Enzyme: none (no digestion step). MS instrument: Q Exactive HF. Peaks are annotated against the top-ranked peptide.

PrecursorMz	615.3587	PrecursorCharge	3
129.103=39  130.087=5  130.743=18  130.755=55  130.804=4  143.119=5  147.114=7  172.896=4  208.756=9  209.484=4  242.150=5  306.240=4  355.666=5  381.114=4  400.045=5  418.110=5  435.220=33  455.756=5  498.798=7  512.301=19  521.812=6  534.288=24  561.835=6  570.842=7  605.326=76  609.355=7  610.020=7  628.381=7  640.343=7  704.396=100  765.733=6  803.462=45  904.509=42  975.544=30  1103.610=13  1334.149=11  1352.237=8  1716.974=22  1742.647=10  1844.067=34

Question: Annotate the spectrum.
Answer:
- y1 +K, 147.114
- y5, 435.220
- y6 +V, 534.288
- y7 +A, 605.326
- y8 +V, 704.396
- y9 +V, 803.462
- y10 +T, 904.509
- y11 +A, 975.544
- y12 +Q, 1103.610
- b6, 628.381
- b11++, 570.842
- y1-H2O, 129.103
- y1-NH3, 130.087
- b10-H2O++, 512.301
- b11-H2O++, 561.835
- precursor-H2O+++, 609.355
- precursor, 1844.067
- int. LQ, 242.150

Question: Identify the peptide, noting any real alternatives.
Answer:
  KSQGKVLQATVVAVGSGSK [confident]

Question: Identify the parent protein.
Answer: 10 kDa heat shock protein, mitochondrial (HSPE1, P61604), residues 36 to 54.

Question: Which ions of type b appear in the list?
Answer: b6 and b11.

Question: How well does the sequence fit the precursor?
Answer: A theoretical m/z of 615.3582 puts the error at +0.8 ppm.

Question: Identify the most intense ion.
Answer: m/z 704.396: y8, the last 8 residues (VAVGSGSK), charge 1+.